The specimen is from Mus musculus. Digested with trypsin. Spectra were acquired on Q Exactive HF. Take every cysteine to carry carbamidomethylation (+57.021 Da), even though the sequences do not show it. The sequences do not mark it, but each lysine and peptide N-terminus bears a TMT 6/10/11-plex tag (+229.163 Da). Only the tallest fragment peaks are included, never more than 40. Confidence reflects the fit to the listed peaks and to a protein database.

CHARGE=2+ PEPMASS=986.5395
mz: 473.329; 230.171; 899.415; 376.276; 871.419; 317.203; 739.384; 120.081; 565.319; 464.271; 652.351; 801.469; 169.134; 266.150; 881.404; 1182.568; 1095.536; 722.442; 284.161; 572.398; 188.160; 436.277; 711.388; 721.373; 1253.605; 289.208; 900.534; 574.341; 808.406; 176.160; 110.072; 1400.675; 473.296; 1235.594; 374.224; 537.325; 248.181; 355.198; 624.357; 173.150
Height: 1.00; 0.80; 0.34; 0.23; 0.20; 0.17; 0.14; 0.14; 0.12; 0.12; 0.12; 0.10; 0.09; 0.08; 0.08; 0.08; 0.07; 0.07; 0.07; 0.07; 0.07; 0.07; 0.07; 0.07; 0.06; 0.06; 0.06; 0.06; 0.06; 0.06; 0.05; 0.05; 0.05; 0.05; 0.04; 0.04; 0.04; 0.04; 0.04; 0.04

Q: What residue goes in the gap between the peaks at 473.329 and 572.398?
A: Between the peaks lies a gap of 99.069, matching valine (V), for which the residue mass is 99.068.

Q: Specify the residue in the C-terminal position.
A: That is lysine (K).

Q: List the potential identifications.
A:
* SFTSSCPVSAFVPK (prob. 99%)

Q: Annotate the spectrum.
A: imm(F) at 120.081; cleaved tag at 230.171; int. PVS-18 at 266.150; int. PVS at 284.161; a1 at 289.208; b1 at 317.203; int. PVSA at 355.198; y1 at 376.276; a2 at 436.277; b2 at 464.271; y2 at 473.329; b3 at 565.319; y3 at 572.398; a4 at 624.357; b4 at 652.351; a5 at 711.388; b5-18 at 721.373; b5 at 739.384; a6 at 871.419; b6-18 at 881.404; b6 at 899.415; b8 at 1095.536; b9 at 1182.568; b10-18 at 1235.594; b10 at 1253.605; b11 at 1400.675

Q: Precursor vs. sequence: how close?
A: Theory gives m/z 986.5343; the error is then +5.2 ppm.

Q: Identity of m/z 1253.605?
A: The signal at m/z 1253.605 is annotated b10: the first 10 residues (SFTSSCPVSA), charge 1+.

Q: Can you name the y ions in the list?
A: y1, y2 and y3.

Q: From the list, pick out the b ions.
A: b1, b2, b3, b4, b5, b6, b8, b9, b10 and b11.